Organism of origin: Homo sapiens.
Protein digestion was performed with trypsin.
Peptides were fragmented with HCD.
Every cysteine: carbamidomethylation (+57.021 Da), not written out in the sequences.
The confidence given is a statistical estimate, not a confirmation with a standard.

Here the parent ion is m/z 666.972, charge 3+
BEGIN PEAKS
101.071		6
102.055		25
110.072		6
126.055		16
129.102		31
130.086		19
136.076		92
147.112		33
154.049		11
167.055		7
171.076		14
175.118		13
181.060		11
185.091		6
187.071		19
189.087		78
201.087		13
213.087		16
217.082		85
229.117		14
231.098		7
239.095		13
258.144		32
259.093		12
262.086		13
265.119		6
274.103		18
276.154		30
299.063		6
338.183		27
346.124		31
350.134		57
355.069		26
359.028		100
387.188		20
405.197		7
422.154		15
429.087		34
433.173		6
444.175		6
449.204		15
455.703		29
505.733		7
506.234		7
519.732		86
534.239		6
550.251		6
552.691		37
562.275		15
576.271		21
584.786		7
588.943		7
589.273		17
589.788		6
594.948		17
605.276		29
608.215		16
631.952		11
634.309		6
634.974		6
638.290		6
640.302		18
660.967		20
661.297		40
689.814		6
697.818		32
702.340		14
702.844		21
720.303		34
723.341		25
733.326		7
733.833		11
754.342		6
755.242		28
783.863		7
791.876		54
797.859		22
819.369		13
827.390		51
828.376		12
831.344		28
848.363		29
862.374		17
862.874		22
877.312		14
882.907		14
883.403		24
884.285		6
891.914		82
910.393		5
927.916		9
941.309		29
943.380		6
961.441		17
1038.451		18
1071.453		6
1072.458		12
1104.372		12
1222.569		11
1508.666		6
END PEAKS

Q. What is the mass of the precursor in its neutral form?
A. (m/z − 1.00728) × 3 = 1997.894 Da.

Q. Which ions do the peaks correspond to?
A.
147.112,y1+
276.154,y2+
405.197,y3+
534.239,y4+
605.276,y5+
720.303,y6+
848.363,y7+
961.441,y8+
723.341,y12++
791.876,y13++
827.390,y14++
891.914,y15++
594.948,y15+++
217.082,b2+
346.124,b3+
910.393,b8+
455.703,b8++
1038.451,b9+
519.732,b9++
576.271,b10++
640.302,b11++
697.818,b12++
733.326,b13++
797.859,b14++
862.374,b15++
129.102,y1-H2O+
130.086,y1-NH3+
258.144,y2-H2O+
387.188,y3-H2O+
831.344,y7-NH3+
882.907,y15-H2O++
883.403,y15-NH3++
189.087,a2+
660.967,precursor-H2O+++
661.297,precursor-NH3+++
187.071,int(DA)
201.087,int(EA)
231.098,int(EE-CO)
259.093,int(EE)
444.175,int(QDAE)
101.071,imm Q
102.055,imm E
110.072,imm H
733.833,b13++ iso1
862.874,b15++ iso1

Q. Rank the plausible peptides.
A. SEEAHRAEQLQDAEEEK (0.99)